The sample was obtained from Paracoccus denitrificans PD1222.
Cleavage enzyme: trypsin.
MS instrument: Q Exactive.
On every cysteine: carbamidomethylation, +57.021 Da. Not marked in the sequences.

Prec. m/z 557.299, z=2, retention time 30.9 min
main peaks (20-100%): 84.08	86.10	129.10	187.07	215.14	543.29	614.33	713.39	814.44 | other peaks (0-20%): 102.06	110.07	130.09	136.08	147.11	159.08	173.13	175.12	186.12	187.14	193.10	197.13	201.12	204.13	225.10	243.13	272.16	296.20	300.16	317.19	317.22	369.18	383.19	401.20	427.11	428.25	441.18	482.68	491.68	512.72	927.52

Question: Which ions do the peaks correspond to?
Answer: {"y1": 175.12, "y3": 317.19, "y5": 543.29, "y6": 614.33, "y7": 713.39, "y8": 814.44, "y9": 927.52, "b2": 187.07, "b3": 300.16, "b4": 401.20, "b4-H2O": 383.19, "a2": 159.08, "a3": 272.16, "internal TV-CO": 173.13, "internal IT-CO": 187.14, "internal IT-H2O": 197.13, "internal TV": 201.12, "internal IT": 215.14, "internal EI": 243.13, "internal APEA": 369.18, "imm(L/I)": 86.10, "imm(E)": 102.06}

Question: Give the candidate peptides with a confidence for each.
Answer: {"GEITVAPEAAR": "almost certain"}

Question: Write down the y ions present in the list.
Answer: y1, y3, y5, y6, y7, y8 and y9.

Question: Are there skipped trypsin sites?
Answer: It has none.